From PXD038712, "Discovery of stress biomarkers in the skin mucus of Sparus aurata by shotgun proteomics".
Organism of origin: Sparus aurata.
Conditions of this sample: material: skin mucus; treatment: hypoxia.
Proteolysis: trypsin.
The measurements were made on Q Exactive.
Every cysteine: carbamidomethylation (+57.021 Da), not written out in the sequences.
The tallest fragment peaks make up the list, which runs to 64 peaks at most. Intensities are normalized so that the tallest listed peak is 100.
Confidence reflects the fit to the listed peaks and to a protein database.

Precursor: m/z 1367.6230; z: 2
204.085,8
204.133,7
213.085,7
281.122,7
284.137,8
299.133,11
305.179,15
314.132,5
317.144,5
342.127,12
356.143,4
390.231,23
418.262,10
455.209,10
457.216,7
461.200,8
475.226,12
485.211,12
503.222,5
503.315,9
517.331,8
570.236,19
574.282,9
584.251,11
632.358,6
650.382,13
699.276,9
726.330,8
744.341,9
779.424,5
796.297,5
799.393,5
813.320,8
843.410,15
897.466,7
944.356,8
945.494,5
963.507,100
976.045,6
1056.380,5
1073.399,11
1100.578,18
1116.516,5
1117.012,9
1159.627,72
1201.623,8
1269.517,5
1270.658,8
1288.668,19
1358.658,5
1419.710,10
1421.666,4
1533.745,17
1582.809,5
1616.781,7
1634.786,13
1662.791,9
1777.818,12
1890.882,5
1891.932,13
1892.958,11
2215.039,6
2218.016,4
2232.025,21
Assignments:
y9: 963.507
y11: 1159.627
y4: 390.231
y20: 2232.025
y12: 1288.668
internal PDELD: 570.236
y14: 1533.745
y6: 650.382
internal PDE: 342.127
b5-H2O: 485.211
a5: 475.226
y16: 1777.818
b4-H2O: 299.133
internal PDEL: 455.209
y13: 1419.710
internal PDELDE: 699.276
y15: 1662.791
y5: 503.315
y20++ isotope: 1117.012
internal PSEFI: 574.282
internal PSEF: 461.200
y12-H2O: 1270.658
internal WP: 284.137
internal PD: 213.085
y7: 779.424
y20++: 1116.516
b5: 503.222
b4: 317.144
y9-H2O: 945.494
internal PSE: 314.132
Candidate: AASSWPDELDENMEPVPSEFIGSVK, 0.90
Modified residues: none
Chemical formula: C120H180N28O43S
Theoretical neutral mass: 2733.2480 Da
Error: -6.0 ppm
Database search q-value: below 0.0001
Source protein: UDP-N-acetylglucosamine pyrophosphorylase 1, like 1 (UAP1L1, A0A671YFM0)
Organism: Sparus aurata
Precursor neutral mass: 2733.231 Da
Order taken from the database: A1-S4, P6-L9, P15-V16, P17-S18, G22-K25
Another precursor seems to contribute: YVWASHVGGTFTNITPEEIDVLTGK/2 at m/z 1367.69, with y2 204.133, y3 305.179, y4 418.262, y5 517.331, y6 632.358, b6 744.341, b7 843.410, y10 1100.578, y11 1201.623, b15 1634.786, b20 2218.016